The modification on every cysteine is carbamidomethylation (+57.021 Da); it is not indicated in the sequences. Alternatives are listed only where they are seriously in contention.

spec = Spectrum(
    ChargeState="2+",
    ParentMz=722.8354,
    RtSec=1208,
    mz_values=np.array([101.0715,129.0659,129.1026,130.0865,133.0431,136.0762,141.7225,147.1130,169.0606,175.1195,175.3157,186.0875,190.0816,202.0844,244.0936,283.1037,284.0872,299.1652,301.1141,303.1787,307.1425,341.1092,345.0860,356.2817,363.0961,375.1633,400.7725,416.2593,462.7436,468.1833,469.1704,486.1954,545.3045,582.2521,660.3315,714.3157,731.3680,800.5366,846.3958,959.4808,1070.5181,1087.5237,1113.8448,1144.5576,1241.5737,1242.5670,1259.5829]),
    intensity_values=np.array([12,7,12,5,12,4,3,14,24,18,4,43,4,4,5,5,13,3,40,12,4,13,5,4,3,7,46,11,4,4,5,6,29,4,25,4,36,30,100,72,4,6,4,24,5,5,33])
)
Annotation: 175.12 -> y1, 303.18 -> y2, 416.26 -> y3, 545.30 -> y4, 660.33 -> y5, 731.37 -> y6, 846.40 -> y7, 959.48 -> y8, 1144.56 -> y10, 1259.58 -> y11, 186.09 -> b2, 301.11 -> b3, 486.20 -> b5, 1070.52 -> y9-NH3, 1241.57 -> y11-H2O, 1242.57 -> y11-NH3, 169.06 -> b2-NH3, 283.10 -> b3-H2O, 284.09 -> b3-NH3, 341.11 -> b4-NH3, 468.18 -> b5-H2O, 469.17 -> b5-NH3, 582.25 -> b6-NH3, 244.09 -> internal QD, 101.07 -> imm Q
Sequences that fit:
#1 GQDGQIDADELQR [confident, 99%]
PTMs: none; Calculated monoisotopic mass: 1443.6590 Da; Error: -1.9 ppm; Bonds covered: 10 of 12; Protein match: Sorcin (SRI, P30626); Residues: 44-56; Protein's organism: Homo sapiens; Observed mass: 1443.656 Da

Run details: Species of origin: Homo sapiens. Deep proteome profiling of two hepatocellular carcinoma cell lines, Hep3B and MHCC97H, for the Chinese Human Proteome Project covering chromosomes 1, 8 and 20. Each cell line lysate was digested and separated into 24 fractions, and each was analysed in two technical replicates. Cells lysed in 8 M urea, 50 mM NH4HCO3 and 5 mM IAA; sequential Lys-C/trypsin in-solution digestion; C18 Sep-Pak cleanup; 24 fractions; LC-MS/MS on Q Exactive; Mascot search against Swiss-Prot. Recorded for this sample: run type: fraction series; strain: Hep3B; material: cells; health: hepatocellular carcinoma; method: Q Exactive, data-dependent LC-MS/MS; fraction: fraction 14. Dissociation method: HCD.